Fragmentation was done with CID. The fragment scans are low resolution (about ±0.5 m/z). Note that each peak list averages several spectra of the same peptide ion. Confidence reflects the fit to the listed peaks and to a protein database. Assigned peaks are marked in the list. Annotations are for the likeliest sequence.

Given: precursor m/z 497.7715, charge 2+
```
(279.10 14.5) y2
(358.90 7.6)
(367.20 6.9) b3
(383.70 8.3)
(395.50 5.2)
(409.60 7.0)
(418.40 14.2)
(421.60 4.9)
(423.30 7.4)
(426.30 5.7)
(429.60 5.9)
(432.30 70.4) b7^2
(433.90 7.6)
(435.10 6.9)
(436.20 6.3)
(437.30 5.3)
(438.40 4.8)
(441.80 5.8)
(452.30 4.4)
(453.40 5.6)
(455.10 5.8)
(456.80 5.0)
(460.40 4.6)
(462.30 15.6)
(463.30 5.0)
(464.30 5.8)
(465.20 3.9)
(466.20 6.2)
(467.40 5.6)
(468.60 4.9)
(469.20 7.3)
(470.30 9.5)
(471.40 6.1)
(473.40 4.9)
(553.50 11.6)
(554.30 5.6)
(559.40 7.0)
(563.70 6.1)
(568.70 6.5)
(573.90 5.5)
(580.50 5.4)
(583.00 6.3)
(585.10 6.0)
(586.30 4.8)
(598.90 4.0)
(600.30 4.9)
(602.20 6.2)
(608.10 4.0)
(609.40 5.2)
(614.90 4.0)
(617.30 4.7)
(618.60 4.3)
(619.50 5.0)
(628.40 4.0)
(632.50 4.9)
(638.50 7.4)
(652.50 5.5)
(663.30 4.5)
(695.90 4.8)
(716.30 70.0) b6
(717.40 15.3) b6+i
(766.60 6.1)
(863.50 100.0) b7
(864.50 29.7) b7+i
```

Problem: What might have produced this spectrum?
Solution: RPIADYFL
Certainty: 95%